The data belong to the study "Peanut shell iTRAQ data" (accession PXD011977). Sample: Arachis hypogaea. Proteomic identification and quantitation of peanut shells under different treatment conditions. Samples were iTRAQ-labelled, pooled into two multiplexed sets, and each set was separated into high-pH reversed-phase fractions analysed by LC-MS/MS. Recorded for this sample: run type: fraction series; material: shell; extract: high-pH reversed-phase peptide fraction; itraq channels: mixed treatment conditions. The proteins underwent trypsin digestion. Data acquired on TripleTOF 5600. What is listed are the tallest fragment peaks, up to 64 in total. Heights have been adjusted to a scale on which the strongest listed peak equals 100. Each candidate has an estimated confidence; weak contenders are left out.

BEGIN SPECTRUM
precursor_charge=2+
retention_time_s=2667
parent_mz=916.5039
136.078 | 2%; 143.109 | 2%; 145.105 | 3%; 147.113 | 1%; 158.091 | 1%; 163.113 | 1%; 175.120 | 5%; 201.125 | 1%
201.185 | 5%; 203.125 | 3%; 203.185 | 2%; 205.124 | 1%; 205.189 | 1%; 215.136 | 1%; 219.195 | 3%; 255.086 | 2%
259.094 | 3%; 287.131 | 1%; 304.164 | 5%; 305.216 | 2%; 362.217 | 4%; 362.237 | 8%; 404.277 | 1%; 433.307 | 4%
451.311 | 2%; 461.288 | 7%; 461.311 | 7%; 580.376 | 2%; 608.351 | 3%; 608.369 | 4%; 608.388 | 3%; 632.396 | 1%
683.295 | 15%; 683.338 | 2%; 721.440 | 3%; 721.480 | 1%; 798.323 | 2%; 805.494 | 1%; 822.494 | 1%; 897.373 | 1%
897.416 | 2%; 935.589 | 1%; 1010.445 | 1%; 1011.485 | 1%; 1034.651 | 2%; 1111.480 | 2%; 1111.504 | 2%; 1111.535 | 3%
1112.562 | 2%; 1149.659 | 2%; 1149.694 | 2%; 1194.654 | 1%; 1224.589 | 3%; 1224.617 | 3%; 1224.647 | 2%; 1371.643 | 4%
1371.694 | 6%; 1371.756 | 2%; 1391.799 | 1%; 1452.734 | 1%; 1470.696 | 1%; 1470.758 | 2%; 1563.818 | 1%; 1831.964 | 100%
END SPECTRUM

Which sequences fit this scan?
(itraq8)-GVFITIVDYSEER - very high

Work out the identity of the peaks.
y5: 683.30
b1: 362.24
b2: 461.31
y11: 1371.69
y1: 175.12
y2: 304.16
b3: 608.37
a2: 433.31
y9: 1111.54
y10: 1224.62
y12: 1470.76
a3: 580.38
whole tag: 305.22
y7: 897.42
immonium Y: 136.08
b7: 1034.65
b8: 1149.69
y6: 798.32
y12-H2O: 1452.73
b6: 935.59
b5: 822.49
y1-NH3: 158.09
y2-NH3: 287.13

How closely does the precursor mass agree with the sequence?
The theoretical value, m/z 916.4908, yields a relative error of +14.3 ppm.

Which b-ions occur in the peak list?
b1, b2, b3, b5, b6, b7 and b8.

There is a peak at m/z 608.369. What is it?
The peak at m/z 608.369 is assigned to b3, which represents the first 3 residues (GVF), charge 1+.